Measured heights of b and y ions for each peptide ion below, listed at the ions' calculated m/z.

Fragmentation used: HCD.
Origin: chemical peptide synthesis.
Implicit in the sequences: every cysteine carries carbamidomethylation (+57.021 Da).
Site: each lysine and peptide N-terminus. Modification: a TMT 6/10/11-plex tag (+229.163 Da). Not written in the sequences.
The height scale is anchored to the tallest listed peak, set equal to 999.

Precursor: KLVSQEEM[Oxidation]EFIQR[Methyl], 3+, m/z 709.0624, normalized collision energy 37
189.135 : 649 y1
294.218 : 380 b1(2+)
317.193 : 150 y2
350.760 : 769 b2(2+)
400.294 : 999 b3(2+)
430.277 : 120 y3
443.810 : 480 b4(2+)
507.839 : 519 b5(2+)
572.361 : 789 b6(2+)
577.346 : 350 y4
587.428 : 150 b1
636.882 : 799 b7(2+)
700.512 : 100 b2
706.388 : 260 y5
710.400 : 170 b8(2+)
774.921 : 290 b9(2+)
799.581 : 120 b3
848.455 : 90 b10(2+)
853.424 : 60 y6
886.613 : 60 b4
969.026 : 20 b12(2+)
982.466 : 40 y7
1014.671 : 40 b5
1143.714 : 30 b6
1272.756 : 30 b7
1326.599 : 60 y10

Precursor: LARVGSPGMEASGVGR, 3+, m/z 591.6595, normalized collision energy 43
175.119 : 999 y1
232.140 : 170 y2
285.700 : 250 b3(2+)
331.209 : 80 y3
343.254 : 290 b1
363.745 : 70 b5(2+)
388.230 : 220 y4
407.261 : 120 b6(2+)
414.291 : 210 b2
455.787 : 20 b7(2+)
475.262 : 360 y5
480.732 : 120 y10(2+)
484.298 : 270 b8(2+)
546.299 : 699 y6
549.818 : 310 b9(2+)
570.393 : 20 b3
614.339 : 619 b10(2+)
649.858 : 250 b11(2+)
675.342 : 360 y7
693.374 : 190 b12(2+)
715.862 : 60 y15(2+)
721.885 : 300 b13(2+)
771.419 : 30 b14(2+)
799.930 : 110 b15(2+)
806.383 : 130 y8
813.514 : 30 b6
863.404 : 370 y9
960.457 : 320 y10
967.589 : 50 b8
1047.489 : 40 y11
1104.510 : 130 y12
1203.579 : 90 y13
1227.672 : 20 b10
1442.762 : 10 b13

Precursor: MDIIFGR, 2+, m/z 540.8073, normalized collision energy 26
175.119 : 310 y1
232.140 : 40 y2
361.211 : 130 b1
379.209 : 70 y3
476.238 : 999 b2
492.293 : 70 y4
589.322 : 240 b3
605.377 : 879 y5
702.406 : 490 b4
720.404 : 160 y6
849.474 : 200 b5
906.496 : 180 b6

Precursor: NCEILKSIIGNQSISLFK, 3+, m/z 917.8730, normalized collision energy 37
344.213 : 208 b1
376.276 : 916 y1
523.344 : 562 y2
608.860 : 479 b6(2+)
633.286 : 312 b3
636.428 : 437 y3
652.376 : 978 b7(2+)
708.918 : 958 b8(2+)
723.460 : 999 y4
765.460 : 603 b9(2+)
793.971 : 146 b10(2+)
836.544 : 333 y5
850.992 : 395 b11(2+)
915.021 : 416 b12(2+)
923.576 : 395 y6
958.537 : 187 b13(2+)
1058.595 : 208 b15(2+)
1165.678 : 125 y8
1222.699 : 416 y9

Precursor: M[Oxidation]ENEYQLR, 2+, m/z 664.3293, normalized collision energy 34
175.119 : 999 y1
288.203 : 79 y2
377.206 : 111 b1
416.262 : 63 y3
506.248 : 79 b2
579.325 : 444 y4
620.291 : 63 b3
708.367 : 95 y5
749.334 : 238 b4
822.410 : 159 y6
912.397 : 111 b5
951.453 : 127 y7
1040.456 : 111 b6
1153.540 : 63 b7

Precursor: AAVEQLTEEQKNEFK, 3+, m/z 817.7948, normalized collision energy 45
301.207 : 779 b1
372.244 : 999 b2
376.276 : 260 y1
471.313 : 539 b3
523.344 : 200 y2
562.347 : 10 y5(2+)
600.355 : 599 b4
626.377 : 20 y6(2+)
652.387 : 90 y3
728.414 : 470 b5
766.430 : 120 y4
841.498 : 120 b6
942.546 : 50 b7
1071.588 : 50 b8
1123.688 : 20 y5
1200.631 : 30 b9
1328.690 : 10 b10

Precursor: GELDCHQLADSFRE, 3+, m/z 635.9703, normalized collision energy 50
148.060 : 20 y1
287.192 : 160 b1
304.162 : 40 y2
416.234 : 719 b2
451.230 : 30 y3
529.318 : 240 b3
535.250 : 10 b7(2+)
538.262 : 230 y4
644.345 : 999 b4
653.289 : 30 y5
724.326 : 40 y6
804.376 : 110 b5
837.410 : 30 y7

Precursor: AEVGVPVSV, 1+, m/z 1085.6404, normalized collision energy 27
301.207 : 20 b1
401.239 : 70 y4
430.250 : 80 b2
529.318 : 130 b3
586.340 : 220 b4
685.408 : 999 b5
782.461 : 20 b6
881.529 : 70 b7
968.561 : 30 b8

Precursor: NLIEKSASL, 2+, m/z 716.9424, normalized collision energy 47
132.102 : 10 y1
219.134 : 20 y2
344.213 : 999 b1
457.297 : 609 b2
528.845 : 30 b5(2+)
570.381 : 250 b3
572.361 : 30 b6(2+)
699.424 : 170 b4
734.461 : 60 y5
863.504 : 50 y6
976.588 : 30 y7

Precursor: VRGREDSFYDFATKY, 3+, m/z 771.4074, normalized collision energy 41
182.081 : 71 y1
243.174 : 24 b2(2+)
329.239 : 297 b1
349.735 : 345 b4(2+)
414.256 : 285 b5(2+)
471.770 : 999 b6(2+)
485.340 : 119 b2
515.286 : 95 b7(2+)
539.339 : 428 y2
542.361 : 83 b3
588.820 : 71 b8(2+)
640.387 : 428 y3
670.351 : 155 b9(2+)
698.462 : 48 b4
711.424 : 380 y4
727.865 : 785 b10(2+)
801.399 : 48 b11(2+)
858.492 : 392 y5
942.532 : 59 b6
973.519 : 131 y6
1136.583 : 59 y7
1370.683 : 36 y9

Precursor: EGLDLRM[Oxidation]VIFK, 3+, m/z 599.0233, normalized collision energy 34
359.213 : 20 b1
376.276 : 31 y1
457.269 : 61 b6(2+)
523.344 : 82 y2
529.318 : 20 b3
576.362 : 999 y7(2+)
580.321 : 10 b8(2+)
636.428 : 51 y3
644.345 : 866 b4
735.497 : 20 y4

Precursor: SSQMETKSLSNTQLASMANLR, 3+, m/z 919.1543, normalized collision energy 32
175.119 : 879 y1
317.202 : 280 b1
402.246 : 160 y3
473.283 : 120 y4
532.293 : 240 b3
625.844 : 679 b7(2+)
669.360 : 599 b8(2+)
691.356 : 320 y6
725.902 : 999 b9(2+)
762.393 : 679 y7
769.418 : 679 b10(2+)
792.376 : 440 b5
826.440 : 839 b11(2+)
875.477 : 519 y8
876.964 : 360 b12(2+)
893.424 : 200 b6
940.993 : 919 b13(2+)
982.543 : 519 y16(2+)
997.535 : 519 b14(2+)
1003.535 : 280 y9
1033.054 : 400 b15(2+)
1104.583 : 320 y10
1177.608 : 280 b18(2+)
1220.130 : 200 y20(2+)
1234.630 : 280 b19(2+)
1291.172 : 280 b20(2+)
1305.658 : 440 y12

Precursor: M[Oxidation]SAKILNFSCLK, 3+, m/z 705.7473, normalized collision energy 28
376.276 : 869 y1
489.360 : 280 y2
503.312 : 599 b5(2+)
559.854 : 849 b6(2+)
616.875 : 909 b7(2+)
649.390 : 539 y3
690.410 : 999 b8(2+)
733.926 : 480 b9(2+)
736.422 : 959 y4
813.941 : 220 b10(2+)
826.502 : 480 y10(2+)
870.018 : 689 y11(2+)
883.491 : 629 y5
997.534 : 500 y6
1110.618 : 250 y7